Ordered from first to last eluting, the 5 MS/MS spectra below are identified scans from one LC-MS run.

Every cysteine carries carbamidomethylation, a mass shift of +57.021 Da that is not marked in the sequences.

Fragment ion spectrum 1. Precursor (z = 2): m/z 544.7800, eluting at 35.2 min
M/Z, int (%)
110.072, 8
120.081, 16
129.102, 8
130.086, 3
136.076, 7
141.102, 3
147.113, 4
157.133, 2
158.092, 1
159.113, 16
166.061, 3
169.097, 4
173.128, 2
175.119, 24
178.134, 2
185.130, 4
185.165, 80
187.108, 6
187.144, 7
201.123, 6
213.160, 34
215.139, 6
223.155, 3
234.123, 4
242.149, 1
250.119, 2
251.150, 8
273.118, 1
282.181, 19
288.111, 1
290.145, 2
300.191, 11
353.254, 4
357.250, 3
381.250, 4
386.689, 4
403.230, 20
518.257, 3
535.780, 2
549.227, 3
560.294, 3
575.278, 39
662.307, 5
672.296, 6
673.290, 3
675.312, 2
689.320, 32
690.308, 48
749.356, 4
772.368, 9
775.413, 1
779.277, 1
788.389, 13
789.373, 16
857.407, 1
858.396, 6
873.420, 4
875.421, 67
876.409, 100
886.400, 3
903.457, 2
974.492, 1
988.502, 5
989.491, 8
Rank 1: VLSVN(deam)GDLDR [0.90]
Ions assigned:
y1-NH3 158.09
internal SV-CO 159.11
internal SV-H2O 169.10
internal LS-CO 173.13
y1 175.12
a2 185.17
internal SV 187.11
internal LS 201.12
b2 213.16
y2-NH3 273.12
b3-H2O 282.18
y2 290.15
b3 300.19
b4-H2O 381.25
y3 403.23
y4 518.26
precursor-H2O(2+) 535.78
y5 575.28
y6-H2O 672.30
y6 690.31
y7 789.37
y8-H2O 858.40
y8 876.41
y9 989.49

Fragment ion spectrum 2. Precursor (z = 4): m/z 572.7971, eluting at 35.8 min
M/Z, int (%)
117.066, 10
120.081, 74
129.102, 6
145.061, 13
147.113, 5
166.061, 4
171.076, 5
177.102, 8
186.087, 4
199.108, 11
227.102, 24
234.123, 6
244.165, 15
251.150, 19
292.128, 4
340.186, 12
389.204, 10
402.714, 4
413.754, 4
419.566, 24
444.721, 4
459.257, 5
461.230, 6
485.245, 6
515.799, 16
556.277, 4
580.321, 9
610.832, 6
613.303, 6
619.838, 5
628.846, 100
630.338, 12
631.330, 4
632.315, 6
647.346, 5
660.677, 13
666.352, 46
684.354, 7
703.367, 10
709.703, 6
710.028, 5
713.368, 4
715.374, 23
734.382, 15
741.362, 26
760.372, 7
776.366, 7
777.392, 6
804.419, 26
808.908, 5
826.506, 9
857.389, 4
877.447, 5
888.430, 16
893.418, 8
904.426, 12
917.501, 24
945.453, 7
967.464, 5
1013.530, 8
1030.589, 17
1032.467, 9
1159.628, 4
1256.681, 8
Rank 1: SGFGGRVDAGQPELLTERSSPK [0.99]
Ions assigned:
a2 117.07
F immonium 120.08
y1-H2O 129.10
b2 145.06
y1 147.11
internal GQ 186.09
internal PE-CO 199.11
internal PE 227.10
y2 244.17
b3 292.13
internal PEL 340.19
y7(2+) 402.71
y11(3+) 419.57
y8(2+) 459.26
y9(2+) 515.80
y10(2+) 580.32
y11-H2O(2+) 619.84
y11(2+) 628.85
y18(3+) 647.35
y19(3+) 666.35
y12-NH3(2+) 684.35
y6 703.37
y20(3+) 715.37
y21(3+) 734.38
b8 776.37
y7 804.42
b10 904.43
y8 917.50
y9 1030.59
y10 1159.63
y11 1256.68

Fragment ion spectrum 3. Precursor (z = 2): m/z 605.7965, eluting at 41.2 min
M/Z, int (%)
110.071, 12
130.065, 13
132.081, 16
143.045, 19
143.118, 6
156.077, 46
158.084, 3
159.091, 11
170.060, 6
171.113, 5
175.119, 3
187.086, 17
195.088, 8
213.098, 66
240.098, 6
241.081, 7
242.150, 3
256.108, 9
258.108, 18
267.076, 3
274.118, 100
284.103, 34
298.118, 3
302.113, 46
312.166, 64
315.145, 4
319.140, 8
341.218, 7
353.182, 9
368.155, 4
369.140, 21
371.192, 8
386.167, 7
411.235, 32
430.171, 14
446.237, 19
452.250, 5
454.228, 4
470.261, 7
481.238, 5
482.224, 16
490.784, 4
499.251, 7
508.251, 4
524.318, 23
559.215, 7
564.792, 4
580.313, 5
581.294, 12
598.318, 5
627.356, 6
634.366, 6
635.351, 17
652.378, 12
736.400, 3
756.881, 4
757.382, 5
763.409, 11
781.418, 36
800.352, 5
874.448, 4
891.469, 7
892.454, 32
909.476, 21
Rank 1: DWQEQLVVGH [0.99]
Ions assigned:
H immonium 110.07
y1 156.08
W immonium 159.09
y2-H2O 195.09
y2 213.10
internal QE-H2O 240.10
internal QL 242.15
internal QE 258.11
a2 274.12
b2-H2O 284.10
b2 302.11
y3 312.17
internal WQ 315.15
internal QLV 341.22
internal EQL-H2O 353.18
internal QEQ-H2O 368.16
internal EQL 371.19
internal QEQ 386.17
y4 411.24
b3 430.17
y8-H2O(2+) 446.24
internal EQLV 470.26
internal QEQL 499.25
y5 524.32
b4 559.22
y6-NH3 635.35
y6 652.38
y7-H2O 763.41
y7 781.42
b6 800.35
y8-H2O 891.47
y8-NH3 892.45
y8 909.48

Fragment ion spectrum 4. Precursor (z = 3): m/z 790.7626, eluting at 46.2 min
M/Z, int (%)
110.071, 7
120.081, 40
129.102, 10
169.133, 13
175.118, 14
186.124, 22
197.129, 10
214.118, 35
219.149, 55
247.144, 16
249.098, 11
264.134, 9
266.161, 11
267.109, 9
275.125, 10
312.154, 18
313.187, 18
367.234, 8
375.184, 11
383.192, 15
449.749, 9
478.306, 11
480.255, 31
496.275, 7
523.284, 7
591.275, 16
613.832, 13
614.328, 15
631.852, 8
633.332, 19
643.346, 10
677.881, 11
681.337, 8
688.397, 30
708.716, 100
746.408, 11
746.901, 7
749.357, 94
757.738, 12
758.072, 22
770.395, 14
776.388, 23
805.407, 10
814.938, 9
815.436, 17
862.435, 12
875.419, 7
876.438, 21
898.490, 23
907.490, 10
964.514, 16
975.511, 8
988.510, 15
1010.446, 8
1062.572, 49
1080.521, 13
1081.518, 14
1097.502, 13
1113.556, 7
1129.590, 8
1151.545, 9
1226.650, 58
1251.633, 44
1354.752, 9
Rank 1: VFPVDALHHKPGPLLPGDSAFR [0.99]
Ions assigned:
H immonium 110.07
F immonium 120.08
internal PV-CO 169.13
y1 175.12
internal PV 197.13
a2 219.15
b2 247.14
internal HK 266.16
internal HH 275.13
internal PVD 312.15
y7(2+) 375.18
internal PVDA 383.19
y4 480.26
internal PVDAL 496.28
y12(2+) 613.83
y12(2+) M+1 614.33
internal PVDALH 633.33
y13(2+) 677.88
y20(3+) 708.72
y14(2+) 746.41
y7 749.36
y21(3+) 757.74
y21(3+) M+1 758.07
y15(2+) 814.94
y15(2+) M+1 815.44
y8 862.44
y17-NH3(2+) 898.49
y18(2+) 964.51
y9 975.51
y20(2+) 1062.57
y11 1129.59
y12 1226.65
y13 1354.75

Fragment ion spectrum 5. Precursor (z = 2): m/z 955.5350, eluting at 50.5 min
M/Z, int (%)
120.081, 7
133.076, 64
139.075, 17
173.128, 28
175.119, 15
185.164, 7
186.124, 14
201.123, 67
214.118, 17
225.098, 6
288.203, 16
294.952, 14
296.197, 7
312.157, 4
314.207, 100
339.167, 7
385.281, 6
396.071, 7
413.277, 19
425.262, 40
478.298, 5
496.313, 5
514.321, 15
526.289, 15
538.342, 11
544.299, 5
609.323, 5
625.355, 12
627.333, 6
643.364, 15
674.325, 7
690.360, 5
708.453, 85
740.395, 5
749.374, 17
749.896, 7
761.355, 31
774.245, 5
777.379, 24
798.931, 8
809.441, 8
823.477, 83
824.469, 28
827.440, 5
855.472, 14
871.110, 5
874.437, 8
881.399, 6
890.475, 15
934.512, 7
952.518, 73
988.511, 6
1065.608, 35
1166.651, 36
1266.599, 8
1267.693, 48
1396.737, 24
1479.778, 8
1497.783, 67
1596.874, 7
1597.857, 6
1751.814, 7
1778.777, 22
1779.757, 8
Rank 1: TVLVTETTLEN(deam)GLIHLR [0.99]
Ions assigned:
a2 173.13
y1 175.12
b2 201.12
y2 288.20
b3-H2O 296.20
b3 314.21
a4 385.28
b4 413.28
y3 425.26
b5-H2O 496.31
b5 514.32
y4 538.34
b6-H2O 625.36
b6 643.36
y12-NH3(2+) 690.36
y6 708.45
y13-H2O(2+) 740.40
y14(2+) 798.93
y7 823.48
b8-H2O 827.44
y15(2+) 855.47
y8-H2O 934.51
y8 952.52
y9 1065.61
y10 1166.65
y11 1267.69
y12 1396.74
y13-H2O 1479.78
y13 1497.78
y14 1596.87

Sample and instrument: The sample derives from Homo sapiens. For these spectra the fragmentation method was HCD.